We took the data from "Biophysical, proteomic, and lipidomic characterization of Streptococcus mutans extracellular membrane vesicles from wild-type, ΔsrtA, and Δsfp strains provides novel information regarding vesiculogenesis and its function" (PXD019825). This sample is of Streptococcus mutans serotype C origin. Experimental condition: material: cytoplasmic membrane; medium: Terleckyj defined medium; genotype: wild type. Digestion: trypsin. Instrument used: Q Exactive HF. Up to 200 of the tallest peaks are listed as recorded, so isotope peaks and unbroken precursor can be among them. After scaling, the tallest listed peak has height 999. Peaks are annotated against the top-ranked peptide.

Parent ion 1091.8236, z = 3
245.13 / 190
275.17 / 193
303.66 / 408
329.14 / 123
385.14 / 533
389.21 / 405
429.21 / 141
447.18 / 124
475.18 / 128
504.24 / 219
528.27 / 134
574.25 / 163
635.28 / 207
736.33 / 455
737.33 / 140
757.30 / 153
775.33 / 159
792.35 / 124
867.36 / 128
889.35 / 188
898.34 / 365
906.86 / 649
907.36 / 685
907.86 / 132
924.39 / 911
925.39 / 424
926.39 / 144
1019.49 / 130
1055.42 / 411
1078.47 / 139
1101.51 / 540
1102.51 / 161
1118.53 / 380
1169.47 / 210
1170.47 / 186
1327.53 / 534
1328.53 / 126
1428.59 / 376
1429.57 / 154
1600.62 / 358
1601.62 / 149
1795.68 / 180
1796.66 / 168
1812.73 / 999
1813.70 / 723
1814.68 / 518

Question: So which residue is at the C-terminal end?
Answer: K, that is, lysine.

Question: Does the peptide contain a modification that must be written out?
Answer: Nope.

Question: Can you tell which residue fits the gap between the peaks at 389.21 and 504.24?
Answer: Between the peaks lies a gap of 115.03, matching aspartate (D), for which the residue mass is 115.03.

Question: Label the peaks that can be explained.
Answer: 275.17 is y3 +GAK, 389.21 is y4 +N, 504.24 is y5 +D, 635.28 is y6 +M, 736.33 is y7 +T, 867.36 is y8 +M, 924.39 is y9 +G, 1055.42 is y10 +M, 1169.47 is y11 +N, 1327.53 is y13 +GT, 1428.59 is y14 +T, 1600.62 is y16 +GD, 1812.73 is y18 +PD, 906.86 is y18^2, 1078.47 is y21^2 +FPV, 329.14 is b3 +QAE, 792.35 is b7, 1019.49 is b9 +LN, 1118.53 is b10 +V, 1795.68 is y18-NH3, 898.34 is y18-NH3^2, 475.18 is b4-NH3, 574.25 is b5-NH3, 775.33 is b7-NH3, 1101.51 is b10-NH3, 245.13 is internal FP, 385.14 is internal PDGD, 429.21 is internal NSLN, 737.33 is y7 isotope, 907.36 is y18^2 isotope, 907.86 is y18^2 2nd isotope, 925.39 is y9 isotope, 926.39 is y9 2nd isotope, 1102.51 is b10-NH3 isotope, 1170.47 is y11 isotope, 1328.53 is y13 isotope, 1601.62 is y16 isotope

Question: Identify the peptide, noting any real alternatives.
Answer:
- QAEYVNSLNVFPVPDGDTGTNMGMTMDNGAK (confidence 99%)

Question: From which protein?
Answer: DAK2 domain-containing protein (IGS65_006665, A0AAX1K0X4), residues 23 to 53.

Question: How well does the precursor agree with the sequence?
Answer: Calculation gives m/z 1091.8214, hence an error of +2.0 ppm.

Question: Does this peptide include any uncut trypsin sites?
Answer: Missed cleavages: none.

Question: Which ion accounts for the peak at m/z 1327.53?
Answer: The ion y13 gives the peak at m/z 1327.53; it corresponds to the last 13 residues (GTNMGMTMDNGAK), charge 1+.